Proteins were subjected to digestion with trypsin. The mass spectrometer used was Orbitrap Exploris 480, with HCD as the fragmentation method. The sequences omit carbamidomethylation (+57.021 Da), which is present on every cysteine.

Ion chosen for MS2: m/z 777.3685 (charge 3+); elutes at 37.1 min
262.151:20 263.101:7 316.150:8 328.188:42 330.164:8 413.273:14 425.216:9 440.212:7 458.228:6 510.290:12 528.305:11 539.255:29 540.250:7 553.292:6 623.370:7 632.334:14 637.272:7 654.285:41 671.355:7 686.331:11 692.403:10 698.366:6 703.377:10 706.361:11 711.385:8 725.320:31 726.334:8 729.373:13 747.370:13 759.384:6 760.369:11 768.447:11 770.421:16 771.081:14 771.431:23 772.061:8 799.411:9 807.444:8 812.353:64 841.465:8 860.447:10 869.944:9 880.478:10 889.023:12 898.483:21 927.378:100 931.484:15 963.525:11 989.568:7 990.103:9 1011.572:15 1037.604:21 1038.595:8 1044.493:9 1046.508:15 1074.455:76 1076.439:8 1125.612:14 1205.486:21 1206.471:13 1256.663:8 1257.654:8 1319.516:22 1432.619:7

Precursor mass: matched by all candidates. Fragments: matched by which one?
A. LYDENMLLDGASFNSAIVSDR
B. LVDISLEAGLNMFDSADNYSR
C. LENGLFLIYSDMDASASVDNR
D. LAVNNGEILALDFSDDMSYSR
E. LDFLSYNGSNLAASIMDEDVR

It is B, LVDISLEAGLNMFDSADNYSR. Matching the b and y ions to the spectrum gives 0 for A, 19 for B, 1 for C, 2 for D and 0 for E.

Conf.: 99%
Fragment ions: 262.151 -> y2, 263.101 -> int. FD, 316.150 -> int. DIS, 328.188 -> b3, 330.164 -> int. SLE, 425.216 -> y3, 510.290 -> b5-H2O, 528.305 -> b5, 539.255 -> y4, 623.370 -> b6-H2O, 654.285 -> y5, 725.320 -> y6, 770.421 -> b7, 812.353 -> y7, 841.465 -> b8, 880.478 -> b9-H2O, 898.483 -> b9, 927.378 -> y8, 1011.572 -> b10, 1074.455 -> y9, 1125.612 -> b11, 1205.486 -> y10, 1256.663 -> b12, 1319.516 -> y11, 1432.619 -> y12